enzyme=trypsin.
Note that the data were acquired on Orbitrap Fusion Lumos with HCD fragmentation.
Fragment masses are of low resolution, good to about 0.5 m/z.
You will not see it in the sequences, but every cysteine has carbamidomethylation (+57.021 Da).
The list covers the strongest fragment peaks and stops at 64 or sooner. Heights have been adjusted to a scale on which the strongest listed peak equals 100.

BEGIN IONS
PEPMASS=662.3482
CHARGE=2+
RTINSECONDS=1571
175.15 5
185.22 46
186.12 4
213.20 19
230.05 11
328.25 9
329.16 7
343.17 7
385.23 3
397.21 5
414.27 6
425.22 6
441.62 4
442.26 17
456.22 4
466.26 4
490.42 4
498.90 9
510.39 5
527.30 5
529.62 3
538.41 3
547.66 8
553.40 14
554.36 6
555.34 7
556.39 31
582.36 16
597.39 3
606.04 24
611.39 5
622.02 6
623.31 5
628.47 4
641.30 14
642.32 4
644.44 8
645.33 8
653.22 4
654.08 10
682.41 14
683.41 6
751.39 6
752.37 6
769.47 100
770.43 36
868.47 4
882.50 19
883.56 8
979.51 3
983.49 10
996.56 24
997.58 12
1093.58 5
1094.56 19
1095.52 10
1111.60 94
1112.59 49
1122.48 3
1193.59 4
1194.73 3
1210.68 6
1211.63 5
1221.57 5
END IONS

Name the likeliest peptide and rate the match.
LVDNISESYRK (secure)

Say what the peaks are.
185.22 → a2
213.20 → b2
328.25 → b3
385.23 → y6²⁺
414.27 → a4
425.22 → b4-NH3
442.26 → b4
466.26 → y3
498.90 → y8²⁺
538.41 → b5-NH3
553.40 → y4
554.36 → y4 iso1
555.34 → b5
556.39 → y9²⁺
606.04 → y10²⁺
682.41 → y5
683.41 → y5 iso1
751.39 → y6-H2O
752.37 → y6-NH3
769.47 → y6
770.43 → y6 iso1
882.50 → y7
883.56 → y7 iso1
979.51 → y8-NH3
996.56 → y8
997.58 → y8 iso1
1093.58 → y9-H2O
1094.56 → y9-NH3
1095.52 → y9-NH3 iso1
1111.60 → y9
1112.59 → y9 iso1
1193.59 → y10-NH3
1194.73 → y10-NH3 iso1
1210.68 → y10
1211.63 → y10 iso1

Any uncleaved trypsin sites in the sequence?
1 (after R10).

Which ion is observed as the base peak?
m/z 769.47 is assigned as y6, that is, the last 6 residues (SESYRK), charge 1+.